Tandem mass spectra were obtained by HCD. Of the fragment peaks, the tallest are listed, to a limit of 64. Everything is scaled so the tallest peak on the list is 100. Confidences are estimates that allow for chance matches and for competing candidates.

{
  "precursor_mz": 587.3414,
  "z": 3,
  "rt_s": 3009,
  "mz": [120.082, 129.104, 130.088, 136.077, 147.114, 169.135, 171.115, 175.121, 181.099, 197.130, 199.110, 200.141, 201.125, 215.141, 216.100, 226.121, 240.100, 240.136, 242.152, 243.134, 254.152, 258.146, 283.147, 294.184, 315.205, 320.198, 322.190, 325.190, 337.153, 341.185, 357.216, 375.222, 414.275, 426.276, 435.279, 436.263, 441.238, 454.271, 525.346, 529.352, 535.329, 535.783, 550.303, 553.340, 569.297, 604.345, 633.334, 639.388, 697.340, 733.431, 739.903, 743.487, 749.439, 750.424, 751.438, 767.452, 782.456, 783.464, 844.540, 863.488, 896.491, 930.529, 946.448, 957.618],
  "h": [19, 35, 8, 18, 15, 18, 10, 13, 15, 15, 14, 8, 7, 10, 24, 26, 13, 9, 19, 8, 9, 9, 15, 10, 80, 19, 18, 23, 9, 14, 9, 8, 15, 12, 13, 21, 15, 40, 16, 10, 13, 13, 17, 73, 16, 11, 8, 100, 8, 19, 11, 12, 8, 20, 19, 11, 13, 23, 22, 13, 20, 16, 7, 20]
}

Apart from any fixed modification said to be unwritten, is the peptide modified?
Negative.

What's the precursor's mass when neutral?
The calculation (m/z − 1.00728) × 3 returns 1759.002 Da.

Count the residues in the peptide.
A total of 17 residues.

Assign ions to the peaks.
147.114 -> y1, 315.205 -> y3, 414.275 -> y4, 639.388 -> y6, 320.198 -> y6^2, 767.452 -> y7, 896.491 -> y8, 604.345 -> y11^2, 197.130 -> b2, 254.152 -> b3, 341.185 -> b4, 454.271 -> b5, 553.340 -> b6, 751.438 -> b8, 129.104 -> y1-H2O, 130.088 -> y1-NH3, 200.141 -> y2-H2O, 201.125 -> y2-NH3, 750.424 -> y7-NH3, 436.263 -> b5-H2O, 535.329 -> b6-H2O, 733.431 -> b8-H2O, 169.135 -> a2, 426.276 -> a5, 525.346 -> a6, 171.115 -> int. PT-CO, 181.099 -> int. PT-H2O, 199.110 -> int. PT, 215.141 -> int. TL, 226.121 -> int. QP, 240.136 -> int. GSL-H2O, 258.146 -> int. GSL, 325.190 -> int. PQV, 357.216 -> int. VGSL, 441.238 -> int. PTLE, 569.297 -> int. PTLEQ

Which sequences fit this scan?
#1 PVGSLVPTLEQPQVPAK [near certain, 99%]